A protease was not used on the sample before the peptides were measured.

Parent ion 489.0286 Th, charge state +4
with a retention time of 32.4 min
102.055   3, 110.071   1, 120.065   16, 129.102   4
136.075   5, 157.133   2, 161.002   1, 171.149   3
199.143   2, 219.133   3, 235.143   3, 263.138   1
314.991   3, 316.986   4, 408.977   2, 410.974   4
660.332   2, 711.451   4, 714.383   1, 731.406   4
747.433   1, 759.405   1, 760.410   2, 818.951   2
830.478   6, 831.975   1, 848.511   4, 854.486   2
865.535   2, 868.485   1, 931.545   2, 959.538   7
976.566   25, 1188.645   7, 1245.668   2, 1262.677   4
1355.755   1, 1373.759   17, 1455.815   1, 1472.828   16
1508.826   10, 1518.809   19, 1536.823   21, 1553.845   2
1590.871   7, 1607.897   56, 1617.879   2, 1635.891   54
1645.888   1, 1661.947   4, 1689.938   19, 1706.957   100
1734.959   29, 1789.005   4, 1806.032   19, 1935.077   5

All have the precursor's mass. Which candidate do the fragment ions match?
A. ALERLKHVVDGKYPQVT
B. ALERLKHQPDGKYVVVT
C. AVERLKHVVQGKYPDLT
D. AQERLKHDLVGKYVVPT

ALERLKHQPDGKYVVVT, labeled B.

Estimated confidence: 0.99
Peak annotations:
1706.96  a15
1607.90  a14
1635.89  b14
1734.96  b15
976.57  b8
1536.82  b13
1518.81  b13-H2O
1373.76  b12
120.07  y1
1508.83  a13
1188.65  b10
959.54  b8-NH3
136.08  immonium Y
848.51  b7
711.45  b6
171.15  VV-CO internal
102.06  y1-H2O
219.13  y2
235.14  YV-CO internal
1617.88  b14-H2O
760.41  b13-NH3++
1245.67  b11
660.33  PDGKYV internal
157.13  a2
199.14  VV internal
263.14  YV internal
110.07  immonium H
1355.76  b12-H2O
747.43  y7-H2O